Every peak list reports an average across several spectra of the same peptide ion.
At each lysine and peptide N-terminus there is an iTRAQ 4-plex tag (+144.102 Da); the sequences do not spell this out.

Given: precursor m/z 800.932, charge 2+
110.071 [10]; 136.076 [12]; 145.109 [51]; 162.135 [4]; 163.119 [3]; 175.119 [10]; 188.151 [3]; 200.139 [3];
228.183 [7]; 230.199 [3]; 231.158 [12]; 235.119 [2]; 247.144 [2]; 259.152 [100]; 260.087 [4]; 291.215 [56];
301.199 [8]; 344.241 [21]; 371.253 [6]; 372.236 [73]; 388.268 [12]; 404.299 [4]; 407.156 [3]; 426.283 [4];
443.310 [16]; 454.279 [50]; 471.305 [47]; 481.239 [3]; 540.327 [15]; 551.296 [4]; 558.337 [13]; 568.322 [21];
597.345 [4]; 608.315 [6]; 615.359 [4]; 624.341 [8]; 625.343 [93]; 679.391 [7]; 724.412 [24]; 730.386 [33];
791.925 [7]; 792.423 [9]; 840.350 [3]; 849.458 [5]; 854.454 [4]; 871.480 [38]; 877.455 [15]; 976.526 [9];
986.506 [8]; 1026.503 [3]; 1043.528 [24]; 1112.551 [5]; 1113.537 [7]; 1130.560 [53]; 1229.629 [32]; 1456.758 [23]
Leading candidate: NIVSGDFVGNYK
Est. probability: 99%
Mods: only the fixed ones
Molecular formula: C67[13C]6H113N17[15N]2O21
Intensity explained: 88%
Bond coverage: 11 of 11
Residues whose order the peaks leave open: none
What each peak is: b1 (259.152); y4 (625.343); b2 (372.236); y1 (291.215); y9 (1130.560); tag ion (145.109); y2 (454.279); b3 (471.305); y6 (871.480); b6 (730.386); y10 (1229.629); y8 (1043.528); y5 (724.412); a2 (344.241); y3 (568.322); a3 (443.310); b7 (877.455); b4-H2O (540.327); b4 (558.337); immonium Y (136.076); a1 (231.158); parent-NH3 2+ (792.423); b8 (976.526); y7 (986.506); y9-NH3 (1113.537); parent-H2O 2+ (791.925); y4-NH3 (608.315); a7 (849.458); y9-H2O (1112.551); b5 (615.359); y3-NH3 (551.296); y6-NH3 (854.454); int. SGD (260.087); b5-H2O (597.345); int. SGDF (407.156); y8-NH3 (1026.503); int. FV (247.144)

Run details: Sample organism: Plasmodium falciparum. The fragmentation method was HCD.